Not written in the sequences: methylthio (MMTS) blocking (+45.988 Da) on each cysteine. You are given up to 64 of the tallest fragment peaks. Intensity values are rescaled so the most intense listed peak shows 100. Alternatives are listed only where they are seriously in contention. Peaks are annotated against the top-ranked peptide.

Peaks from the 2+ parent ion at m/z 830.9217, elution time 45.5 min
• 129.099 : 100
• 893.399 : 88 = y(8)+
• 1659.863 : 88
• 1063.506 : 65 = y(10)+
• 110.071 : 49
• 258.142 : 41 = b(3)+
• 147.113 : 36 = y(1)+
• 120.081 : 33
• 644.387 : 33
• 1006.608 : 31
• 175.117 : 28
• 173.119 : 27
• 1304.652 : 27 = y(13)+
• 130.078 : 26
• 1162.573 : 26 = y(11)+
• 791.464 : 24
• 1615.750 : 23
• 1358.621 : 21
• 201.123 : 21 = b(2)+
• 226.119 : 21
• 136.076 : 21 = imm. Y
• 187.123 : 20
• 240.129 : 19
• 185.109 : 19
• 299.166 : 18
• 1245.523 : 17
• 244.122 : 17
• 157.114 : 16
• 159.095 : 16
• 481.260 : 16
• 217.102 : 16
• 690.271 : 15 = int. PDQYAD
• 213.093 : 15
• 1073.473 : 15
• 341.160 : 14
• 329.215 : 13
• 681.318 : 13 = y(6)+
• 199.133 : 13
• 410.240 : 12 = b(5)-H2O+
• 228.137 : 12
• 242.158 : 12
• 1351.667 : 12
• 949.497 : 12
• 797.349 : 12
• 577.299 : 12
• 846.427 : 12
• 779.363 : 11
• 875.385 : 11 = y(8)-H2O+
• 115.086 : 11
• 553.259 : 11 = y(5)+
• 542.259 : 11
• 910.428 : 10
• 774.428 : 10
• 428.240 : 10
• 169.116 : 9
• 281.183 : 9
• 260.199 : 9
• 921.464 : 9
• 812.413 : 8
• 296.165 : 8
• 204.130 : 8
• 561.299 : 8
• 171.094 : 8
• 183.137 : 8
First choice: SLGVAAVGLPDQYADGK (confidence 0.90)
Modifications: none; Chemical formula: C73H117N19O25; Theoretical neutral mass: 1659.8468 Da; Precursor mass error: -10.8 ppm; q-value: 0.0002

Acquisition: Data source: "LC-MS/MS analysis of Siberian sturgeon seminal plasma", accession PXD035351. The sample originates from Acipenser baerii. Sample details: material: seminal plasma; treatment: LH-RH injection. The protease here was trypsin. Source instrument: Orbitrap Exploris 480.